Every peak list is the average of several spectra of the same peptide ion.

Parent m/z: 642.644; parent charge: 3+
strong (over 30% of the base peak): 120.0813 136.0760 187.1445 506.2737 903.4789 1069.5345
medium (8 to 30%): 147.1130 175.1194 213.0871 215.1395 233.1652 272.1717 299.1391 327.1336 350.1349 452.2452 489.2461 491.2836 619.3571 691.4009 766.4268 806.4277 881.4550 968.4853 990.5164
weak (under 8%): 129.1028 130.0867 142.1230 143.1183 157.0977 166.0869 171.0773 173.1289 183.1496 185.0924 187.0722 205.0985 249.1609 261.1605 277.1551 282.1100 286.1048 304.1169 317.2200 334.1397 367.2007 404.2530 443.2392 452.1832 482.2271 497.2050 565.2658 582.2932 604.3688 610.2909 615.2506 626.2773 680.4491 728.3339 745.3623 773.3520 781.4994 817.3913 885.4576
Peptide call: LFGEYYYSPDSLSSGIK (0.99)
Modifications: none
Chemical formula: C90H128N18O29
Calculated mass: 1924.9095 Da
Matched intensity: 51%
Order not fixed by the main ion series: L1-F2, G3-Y5, G15-I16
Peaks accounted for: 147.1130 y1 | 317.2200 y3 | 404.2530 y4 | 491.2836 y5 | 604.3688 y6 | 691.4009 y7 | 806.4277 y8 | 903.4789 y9 | 452.2452 y9²⁺ | 990.5164 y10 | 261.1605 b2 | 610.2909 b5 | 773.3520 b6 | 129.1028 y1-H2O | 130.0867 y1-NH3 | 443.2392 y9-H2O²⁺ | 233.1652 a2 | 582.2932 a5 | 745.3623 a6 | 157.0977 SP-CO internal | 185.0924 SP internal | 187.0722 GE internal | 205.0985 FG internal | 213.0871 PD internal | 299.1391 YY-CO internal | 327.1336 YY internal | 334.1397 FGE internal | 350.1349 GEY internal | 497.2050 FGEY internal | 120.0813 Imm-F | 136.0760 Imm-Y

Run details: The sample comes from Escherichia coli. Frag. method: HCD.